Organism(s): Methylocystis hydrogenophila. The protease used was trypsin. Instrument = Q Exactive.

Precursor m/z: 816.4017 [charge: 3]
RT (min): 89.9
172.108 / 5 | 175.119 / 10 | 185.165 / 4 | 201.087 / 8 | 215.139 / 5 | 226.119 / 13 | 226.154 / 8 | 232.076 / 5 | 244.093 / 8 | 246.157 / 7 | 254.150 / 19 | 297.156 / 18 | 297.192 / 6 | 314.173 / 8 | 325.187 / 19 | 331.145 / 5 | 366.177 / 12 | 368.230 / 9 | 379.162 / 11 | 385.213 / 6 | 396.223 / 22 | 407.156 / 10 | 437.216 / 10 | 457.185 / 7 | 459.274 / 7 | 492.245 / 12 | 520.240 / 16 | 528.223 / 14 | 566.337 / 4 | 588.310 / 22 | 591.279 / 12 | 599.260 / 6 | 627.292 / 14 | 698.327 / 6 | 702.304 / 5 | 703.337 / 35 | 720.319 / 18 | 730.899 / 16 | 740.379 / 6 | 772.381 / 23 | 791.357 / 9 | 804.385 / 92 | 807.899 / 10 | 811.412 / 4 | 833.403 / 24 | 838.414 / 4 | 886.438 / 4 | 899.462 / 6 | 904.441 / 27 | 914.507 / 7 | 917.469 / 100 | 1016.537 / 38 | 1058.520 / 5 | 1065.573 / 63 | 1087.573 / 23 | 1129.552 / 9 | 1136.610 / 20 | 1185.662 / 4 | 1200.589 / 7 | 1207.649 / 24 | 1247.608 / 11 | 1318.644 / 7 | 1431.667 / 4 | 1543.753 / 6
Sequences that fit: {"AGDYIAEIAPGAAC(cam)AVITDENVAR": "99%"}
Modifications: carbamidomethylation on C14 | Molecular formula: C104H167N29O37S | Theoretical neutral mass: 2446.1798 Da | Explained intensity: 67% | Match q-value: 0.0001 | From protein: Multifunctional fusion protein (aroB, A0ABX6EJC9) | Residues the ladder does not order: A1-D3, P10-G11, E20-V22
Interpreted peaks: y1 (175.12), internal AE (201.09), internal IT (215.14), internal APG (226.12), internal AC(cam) (232.08), b3 (244.09), y2 (246.16), internal APGA (297.16), internal IAE (314.17), internal C(cam)AV (331.15), a4 (379.16), b4 (407.16), internal PGAAC(cam) (457.19), a5 (492.25), b5 (520.24), internal PGAAC(cam)A (528.22), y5 (588.31), b6 (591.28), b7-H2O (702.30), y6 (703.34), b7 (720.32), y15^2 (772.38), y7 (804.39), y16^2 (807.90), b8 (833.40), b9-H2O (886.44), y8-H2O (899.46), b9 (904.44), y8 (917.47), y9 (1016.54), b11 (1058.52), y10 (1087.57), b12 (1129.55), b13 (1200.59), y11 (1247.61), y12 (1318.64), b15 (1431.67), y15 (1543.75)